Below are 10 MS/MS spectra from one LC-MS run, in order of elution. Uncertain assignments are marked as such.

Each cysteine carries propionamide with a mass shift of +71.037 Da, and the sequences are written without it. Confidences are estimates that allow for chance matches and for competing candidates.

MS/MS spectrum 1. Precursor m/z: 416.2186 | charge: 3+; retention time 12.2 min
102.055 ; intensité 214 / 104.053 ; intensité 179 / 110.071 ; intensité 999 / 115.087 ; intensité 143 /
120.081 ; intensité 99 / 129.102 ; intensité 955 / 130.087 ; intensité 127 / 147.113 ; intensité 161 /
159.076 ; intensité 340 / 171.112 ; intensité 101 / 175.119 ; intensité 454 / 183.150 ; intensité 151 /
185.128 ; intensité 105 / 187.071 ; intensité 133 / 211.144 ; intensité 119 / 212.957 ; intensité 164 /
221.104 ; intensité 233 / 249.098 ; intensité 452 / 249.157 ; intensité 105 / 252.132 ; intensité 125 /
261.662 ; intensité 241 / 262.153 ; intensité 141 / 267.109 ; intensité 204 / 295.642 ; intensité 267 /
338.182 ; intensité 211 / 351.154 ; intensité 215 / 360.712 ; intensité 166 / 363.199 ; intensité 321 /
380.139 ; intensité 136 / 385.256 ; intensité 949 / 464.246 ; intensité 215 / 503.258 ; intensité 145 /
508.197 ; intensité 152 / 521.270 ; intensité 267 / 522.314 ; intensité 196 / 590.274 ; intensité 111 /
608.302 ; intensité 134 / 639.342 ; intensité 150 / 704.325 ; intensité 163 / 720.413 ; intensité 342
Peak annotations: 175.119 is y1+ +R | 262.153 is y2+ +S | 363.199 is y3+ +T | 464.246 is y4+ +T | 521.270 is y5+ +G | 608.302 is y6+ +S | 187.071 is b2+ +DA | 639.342 is b7+ | 503.258 is y5-H2O+ | 252.132 is y5-H2O++ | 704.325 is y8-H2O+ | 159.076 is a2+
Potential peptides:
1. DAKPLGGSGTTSR (95%)

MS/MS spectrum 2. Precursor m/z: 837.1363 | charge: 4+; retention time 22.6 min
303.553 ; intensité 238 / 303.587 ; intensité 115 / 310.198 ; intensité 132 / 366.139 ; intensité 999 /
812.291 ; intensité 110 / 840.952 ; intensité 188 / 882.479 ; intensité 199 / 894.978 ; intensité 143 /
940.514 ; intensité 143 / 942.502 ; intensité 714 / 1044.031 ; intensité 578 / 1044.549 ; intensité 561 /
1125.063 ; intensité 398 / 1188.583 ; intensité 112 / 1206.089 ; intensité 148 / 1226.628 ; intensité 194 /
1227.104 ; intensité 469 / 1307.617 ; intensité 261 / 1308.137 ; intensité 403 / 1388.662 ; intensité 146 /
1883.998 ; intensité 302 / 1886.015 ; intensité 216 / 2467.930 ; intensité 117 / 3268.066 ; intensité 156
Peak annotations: no ion series assigned
Potential peptides: no confident match

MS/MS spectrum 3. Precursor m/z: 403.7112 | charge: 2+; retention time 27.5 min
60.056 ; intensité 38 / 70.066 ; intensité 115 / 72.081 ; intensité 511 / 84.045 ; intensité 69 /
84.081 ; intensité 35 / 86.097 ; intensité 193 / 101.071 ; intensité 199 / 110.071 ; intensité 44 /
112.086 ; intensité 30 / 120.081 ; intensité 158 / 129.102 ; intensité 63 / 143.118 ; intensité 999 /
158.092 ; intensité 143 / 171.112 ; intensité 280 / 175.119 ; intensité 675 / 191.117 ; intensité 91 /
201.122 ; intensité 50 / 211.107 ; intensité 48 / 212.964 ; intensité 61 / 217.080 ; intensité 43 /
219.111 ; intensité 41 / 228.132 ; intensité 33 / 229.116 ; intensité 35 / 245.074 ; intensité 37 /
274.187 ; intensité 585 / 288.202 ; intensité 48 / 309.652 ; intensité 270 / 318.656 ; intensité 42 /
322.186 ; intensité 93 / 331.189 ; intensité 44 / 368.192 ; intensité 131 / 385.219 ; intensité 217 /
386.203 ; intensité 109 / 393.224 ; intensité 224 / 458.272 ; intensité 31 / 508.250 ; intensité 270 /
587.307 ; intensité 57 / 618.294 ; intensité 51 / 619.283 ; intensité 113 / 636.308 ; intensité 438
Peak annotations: 175.119 is y1+ +R | 322.186 is y2+ +F | 393.224 is y3+ +A | 508.250 is y4+ +D | 636.308 is y5+ +Q | 318.656 is y5++ | 368.192 is y6++ +V | 171.112 is b2+ +AV | 158.092 is y1-NH3+ | 618.294 is y5-H2O+ | 619.283 is y5-NH3+ | 309.652 is y5-H2O++ | 143.118 is a2+ | 191.117 is internal AF-CO | 219.111 is internal AF | 228.132 is internal VQ | 72.081 is Imm-V | 84.045 is Imm-Q-NH3 | 101.071 is Imm-Q | 112.086 is Imm-R-NH3 | 120.081 is Imm-F
Potential peptides:
1. AVQDAFR (95%)

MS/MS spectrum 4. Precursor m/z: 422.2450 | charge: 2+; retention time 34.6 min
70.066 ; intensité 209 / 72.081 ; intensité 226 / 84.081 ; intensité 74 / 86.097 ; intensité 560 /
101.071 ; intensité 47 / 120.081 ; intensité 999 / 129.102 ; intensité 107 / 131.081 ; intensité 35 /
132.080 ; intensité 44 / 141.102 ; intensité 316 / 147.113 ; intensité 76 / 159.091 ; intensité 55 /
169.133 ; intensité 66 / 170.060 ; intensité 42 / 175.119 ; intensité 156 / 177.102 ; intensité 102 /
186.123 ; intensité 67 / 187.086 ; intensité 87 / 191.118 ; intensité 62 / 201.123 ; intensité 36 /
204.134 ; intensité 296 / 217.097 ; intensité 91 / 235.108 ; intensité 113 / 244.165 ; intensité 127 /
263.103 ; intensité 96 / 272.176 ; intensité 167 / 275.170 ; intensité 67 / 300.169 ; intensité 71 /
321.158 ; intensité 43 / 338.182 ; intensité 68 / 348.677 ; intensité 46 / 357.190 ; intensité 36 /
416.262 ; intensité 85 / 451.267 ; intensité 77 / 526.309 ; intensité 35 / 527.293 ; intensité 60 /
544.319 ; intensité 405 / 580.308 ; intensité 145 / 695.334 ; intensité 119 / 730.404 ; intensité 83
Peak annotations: 147.113 is y1+ +K | 244.165 is y2+ +P | 544.319 is y5+ +SGR | 730.404 is y6+ +W | 300.169 is b2+ +LW | 129.102 is y1-H2O+ | 526.309 is y5-H2O+ | 527.293 is y5-NH3+ | 357.190 is y6-NH3++ | 272.176 is a2+ | 70.066 is Imm-P | 84.081 is Imm-K-NH3 | 86.097 is Imm-L/I | 159.091 is Imm-W
Potential peptides:
1. LWSGRPK (60%)

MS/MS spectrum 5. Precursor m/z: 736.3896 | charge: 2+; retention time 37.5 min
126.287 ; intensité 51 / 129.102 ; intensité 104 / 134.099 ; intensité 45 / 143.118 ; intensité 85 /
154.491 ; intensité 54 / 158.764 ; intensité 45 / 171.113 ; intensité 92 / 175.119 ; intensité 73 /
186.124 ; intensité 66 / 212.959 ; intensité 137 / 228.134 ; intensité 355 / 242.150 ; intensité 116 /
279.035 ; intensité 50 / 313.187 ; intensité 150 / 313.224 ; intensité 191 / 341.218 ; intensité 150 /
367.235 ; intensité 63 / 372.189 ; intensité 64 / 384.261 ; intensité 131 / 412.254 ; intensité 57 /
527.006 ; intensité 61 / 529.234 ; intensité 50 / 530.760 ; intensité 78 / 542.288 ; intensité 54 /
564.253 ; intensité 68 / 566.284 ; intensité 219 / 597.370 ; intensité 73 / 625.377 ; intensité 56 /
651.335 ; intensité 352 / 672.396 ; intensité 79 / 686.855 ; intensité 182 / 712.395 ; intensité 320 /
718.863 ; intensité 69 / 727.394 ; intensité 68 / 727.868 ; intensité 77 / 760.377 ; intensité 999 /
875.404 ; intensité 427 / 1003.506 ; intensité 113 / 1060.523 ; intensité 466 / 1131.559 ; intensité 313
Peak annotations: no ion series assigned
Potential peptides: unknown

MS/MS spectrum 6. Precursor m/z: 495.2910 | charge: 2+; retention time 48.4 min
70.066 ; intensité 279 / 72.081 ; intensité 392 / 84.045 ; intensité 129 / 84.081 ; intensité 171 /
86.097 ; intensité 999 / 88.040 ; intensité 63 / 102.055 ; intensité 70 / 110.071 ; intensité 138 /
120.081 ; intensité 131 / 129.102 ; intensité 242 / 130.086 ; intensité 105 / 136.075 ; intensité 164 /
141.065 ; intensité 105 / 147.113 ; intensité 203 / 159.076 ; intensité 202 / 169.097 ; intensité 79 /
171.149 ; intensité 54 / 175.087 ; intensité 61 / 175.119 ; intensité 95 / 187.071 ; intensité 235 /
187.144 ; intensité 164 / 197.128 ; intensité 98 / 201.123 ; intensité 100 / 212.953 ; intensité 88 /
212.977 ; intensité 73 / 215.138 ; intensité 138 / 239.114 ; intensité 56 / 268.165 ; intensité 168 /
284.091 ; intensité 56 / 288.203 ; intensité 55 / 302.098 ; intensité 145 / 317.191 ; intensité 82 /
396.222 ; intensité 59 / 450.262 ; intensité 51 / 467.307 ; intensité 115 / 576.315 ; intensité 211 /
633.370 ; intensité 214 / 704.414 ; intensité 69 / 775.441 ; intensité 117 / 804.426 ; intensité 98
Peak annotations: no ion series assigned
Potential peptides: unidentified

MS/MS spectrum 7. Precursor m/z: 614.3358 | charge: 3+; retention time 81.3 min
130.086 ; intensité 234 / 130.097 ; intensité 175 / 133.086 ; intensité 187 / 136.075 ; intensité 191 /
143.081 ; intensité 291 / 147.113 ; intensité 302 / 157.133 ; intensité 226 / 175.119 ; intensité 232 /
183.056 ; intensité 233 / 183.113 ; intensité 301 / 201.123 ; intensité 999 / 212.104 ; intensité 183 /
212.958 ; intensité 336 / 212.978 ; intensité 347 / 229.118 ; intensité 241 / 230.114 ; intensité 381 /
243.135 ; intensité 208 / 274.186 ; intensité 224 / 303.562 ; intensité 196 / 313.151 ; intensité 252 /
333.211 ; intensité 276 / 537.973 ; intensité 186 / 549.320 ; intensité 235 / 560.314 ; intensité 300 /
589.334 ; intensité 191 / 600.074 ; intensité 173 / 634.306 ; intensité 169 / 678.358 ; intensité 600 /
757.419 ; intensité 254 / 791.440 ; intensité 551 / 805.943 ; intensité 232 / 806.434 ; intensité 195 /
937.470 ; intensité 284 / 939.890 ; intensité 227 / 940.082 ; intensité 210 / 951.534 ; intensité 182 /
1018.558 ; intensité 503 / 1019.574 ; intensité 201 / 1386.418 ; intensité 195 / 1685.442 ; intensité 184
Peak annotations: 175.119 is y1+ +R | 274.186 is y2+ +V | 549.320 is y4+ +QF | 678.358 is y5+ +E | 791.440 is y6+ +L | 1018.558 is y9+ +GGL | 143.081 is b2+ +AA | 937.470 is b12+ | 805.943 is y16-NH3++ | 313.151 is internal PSGA
Potential peptides:
1. AAAPSPSGAIGGLLEQFVR (90%)

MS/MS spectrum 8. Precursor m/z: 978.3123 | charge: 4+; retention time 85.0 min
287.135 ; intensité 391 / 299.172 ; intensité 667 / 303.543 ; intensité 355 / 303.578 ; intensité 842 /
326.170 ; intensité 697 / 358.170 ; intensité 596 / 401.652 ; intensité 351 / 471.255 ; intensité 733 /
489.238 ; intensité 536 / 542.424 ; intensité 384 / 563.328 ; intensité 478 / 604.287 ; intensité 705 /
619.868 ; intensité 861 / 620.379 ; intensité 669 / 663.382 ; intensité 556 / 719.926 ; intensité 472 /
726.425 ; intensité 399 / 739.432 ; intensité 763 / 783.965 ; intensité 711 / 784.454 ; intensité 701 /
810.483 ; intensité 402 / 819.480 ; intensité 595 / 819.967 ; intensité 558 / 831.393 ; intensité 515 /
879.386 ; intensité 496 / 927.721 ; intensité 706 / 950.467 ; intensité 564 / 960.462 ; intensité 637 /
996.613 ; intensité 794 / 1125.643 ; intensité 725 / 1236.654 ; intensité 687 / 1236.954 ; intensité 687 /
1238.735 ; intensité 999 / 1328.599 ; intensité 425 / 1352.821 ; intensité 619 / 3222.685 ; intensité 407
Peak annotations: no ion series assigned
Potential peptides: none found

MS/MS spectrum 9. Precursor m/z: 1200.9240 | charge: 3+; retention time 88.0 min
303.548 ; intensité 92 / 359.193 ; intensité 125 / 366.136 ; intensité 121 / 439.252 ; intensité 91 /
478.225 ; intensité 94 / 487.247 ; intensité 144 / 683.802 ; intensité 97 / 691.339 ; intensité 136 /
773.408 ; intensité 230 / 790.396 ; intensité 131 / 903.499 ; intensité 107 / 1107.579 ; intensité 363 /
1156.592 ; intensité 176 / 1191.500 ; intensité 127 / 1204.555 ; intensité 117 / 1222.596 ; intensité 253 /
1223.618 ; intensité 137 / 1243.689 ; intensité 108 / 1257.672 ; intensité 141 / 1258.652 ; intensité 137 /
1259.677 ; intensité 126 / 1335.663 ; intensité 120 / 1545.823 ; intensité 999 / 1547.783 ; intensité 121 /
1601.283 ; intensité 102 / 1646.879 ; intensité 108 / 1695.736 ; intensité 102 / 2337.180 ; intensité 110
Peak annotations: no ion series assigned
Potential peptides: no peptide assigned

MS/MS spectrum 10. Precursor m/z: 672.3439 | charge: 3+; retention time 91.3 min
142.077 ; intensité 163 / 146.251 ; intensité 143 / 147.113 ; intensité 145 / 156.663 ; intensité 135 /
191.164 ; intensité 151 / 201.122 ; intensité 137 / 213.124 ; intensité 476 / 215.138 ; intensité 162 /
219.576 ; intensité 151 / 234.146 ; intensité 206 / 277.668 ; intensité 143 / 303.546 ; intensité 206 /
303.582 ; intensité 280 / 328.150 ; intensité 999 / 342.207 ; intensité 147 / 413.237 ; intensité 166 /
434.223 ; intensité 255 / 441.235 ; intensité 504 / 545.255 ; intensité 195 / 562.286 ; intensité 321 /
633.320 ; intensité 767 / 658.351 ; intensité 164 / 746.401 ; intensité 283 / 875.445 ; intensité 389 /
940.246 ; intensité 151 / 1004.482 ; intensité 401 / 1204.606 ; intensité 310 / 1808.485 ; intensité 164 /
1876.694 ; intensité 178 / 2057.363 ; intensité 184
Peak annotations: no ion series assigned
Potential peptides: unassigned

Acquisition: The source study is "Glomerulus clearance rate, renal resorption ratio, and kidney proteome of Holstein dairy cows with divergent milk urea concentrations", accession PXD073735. The material is from Bos taurus. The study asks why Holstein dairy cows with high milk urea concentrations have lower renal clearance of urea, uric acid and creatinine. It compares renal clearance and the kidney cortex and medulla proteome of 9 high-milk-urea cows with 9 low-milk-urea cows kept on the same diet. Experimental condition: strain: German Holstein; material: kidney cortex and medulla; medium: total mixed ration, 15% crude protein. Enzyme: trypsin. Acquisition instrument: Q Exactive HF.